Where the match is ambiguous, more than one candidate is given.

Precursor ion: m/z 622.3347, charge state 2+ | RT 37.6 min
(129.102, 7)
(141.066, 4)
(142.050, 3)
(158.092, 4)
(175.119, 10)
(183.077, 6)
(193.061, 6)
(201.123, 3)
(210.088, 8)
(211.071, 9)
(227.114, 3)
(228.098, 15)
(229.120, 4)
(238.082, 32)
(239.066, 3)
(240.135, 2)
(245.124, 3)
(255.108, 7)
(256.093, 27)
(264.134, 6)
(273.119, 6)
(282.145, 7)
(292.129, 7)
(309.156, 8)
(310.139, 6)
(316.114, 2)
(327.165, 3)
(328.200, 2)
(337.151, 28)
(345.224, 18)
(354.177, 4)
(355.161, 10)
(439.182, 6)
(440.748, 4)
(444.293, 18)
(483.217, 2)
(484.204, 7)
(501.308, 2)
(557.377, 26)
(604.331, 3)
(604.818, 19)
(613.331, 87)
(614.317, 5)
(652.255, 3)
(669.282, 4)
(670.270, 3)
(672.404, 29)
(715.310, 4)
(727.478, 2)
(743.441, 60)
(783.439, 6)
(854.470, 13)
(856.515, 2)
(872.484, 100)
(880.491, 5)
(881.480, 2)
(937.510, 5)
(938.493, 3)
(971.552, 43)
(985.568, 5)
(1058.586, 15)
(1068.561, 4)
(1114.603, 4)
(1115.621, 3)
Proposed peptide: [Carbamidomethyl]-QSVEADIVGLR [0.60]
Peak labels:
y8: 872.484
parent-H2O++: 613.331
y7: 743.441
y9: 971.552
y6: 672.404
b2-NH3: 256.093
y5: 557.377
y3: 345.224
y4: 444.293
y10: 1058.586
y8-H2O: 854.470
b3-NH3: 355.161
y1: 175.119
b4-NH3: 484.204
b2-H2O: 255.108
b2: 273.119
a1: 158.092
b3-H2O: 354.177
b6-H2O: 669.282
int(VE): 229.120
b6-NH3: 670.270
a2: 245.124
int(VE-CO): 201.123
y3-NH3: 328.200
int(EAD): 316.114
b4-H2O: 483.217

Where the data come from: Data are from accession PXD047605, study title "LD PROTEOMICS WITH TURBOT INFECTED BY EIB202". The sample originates from Scophthalmus maximus. The sample: material: liver lipid droplets; time: 48 hours post-injection; treatment: PBS injection (control). Digestion enzyme: trypsin. For these measurements the instrument was Q Exactive HF and fragmentation was done by HCD.